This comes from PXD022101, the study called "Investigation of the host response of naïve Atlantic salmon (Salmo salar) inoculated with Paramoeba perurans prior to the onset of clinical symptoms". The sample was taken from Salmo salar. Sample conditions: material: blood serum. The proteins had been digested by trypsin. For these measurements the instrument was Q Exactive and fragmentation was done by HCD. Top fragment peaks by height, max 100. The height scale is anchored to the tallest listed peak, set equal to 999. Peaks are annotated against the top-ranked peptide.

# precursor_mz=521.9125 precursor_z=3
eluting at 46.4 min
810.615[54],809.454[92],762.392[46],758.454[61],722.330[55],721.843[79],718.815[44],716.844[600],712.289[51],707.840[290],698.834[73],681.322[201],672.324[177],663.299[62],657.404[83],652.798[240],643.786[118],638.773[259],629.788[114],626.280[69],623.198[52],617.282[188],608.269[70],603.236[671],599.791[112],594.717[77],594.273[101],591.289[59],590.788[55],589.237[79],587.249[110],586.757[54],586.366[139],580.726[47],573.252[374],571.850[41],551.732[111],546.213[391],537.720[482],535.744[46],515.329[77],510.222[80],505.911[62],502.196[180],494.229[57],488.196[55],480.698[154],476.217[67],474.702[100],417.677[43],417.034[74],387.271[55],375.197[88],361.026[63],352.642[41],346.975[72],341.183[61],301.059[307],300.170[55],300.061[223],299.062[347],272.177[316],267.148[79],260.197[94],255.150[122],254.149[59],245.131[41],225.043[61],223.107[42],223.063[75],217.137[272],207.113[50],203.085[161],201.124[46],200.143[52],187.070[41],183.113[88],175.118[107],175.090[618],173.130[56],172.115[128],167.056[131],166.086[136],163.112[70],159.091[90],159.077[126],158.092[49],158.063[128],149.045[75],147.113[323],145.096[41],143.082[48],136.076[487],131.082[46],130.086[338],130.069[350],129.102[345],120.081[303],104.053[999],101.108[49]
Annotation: 147.11 is y1 +K, 260.20 is y2 +L, 626.28 is y5 +D[Cation:Ca]NV, 599.79 is y11(2+), 681.32 is y12(2+) +Y, 716.84 is y13(2+) +A, 203.09 is b2 +MA, 129.10 is y1-18, 130.09 is y1-17, 608.27 is y5-18, 590.79 is y11-18(2+), 672.32 is y12-18(2+), 707.84 is y13-18(2+), 175.09 is a2, 101.11 is K immonium, 104.05 is M immonium, 136.08 is Y immonium, 591.29 is y11-18(2+) M+1
Leading candidate: MAYSAGLMIDNVLK with a calcium ion in place of two protons (+37.947 Da) (unlocalised)
Estimated probability: 40%
Other candidates: other (confidence 60%)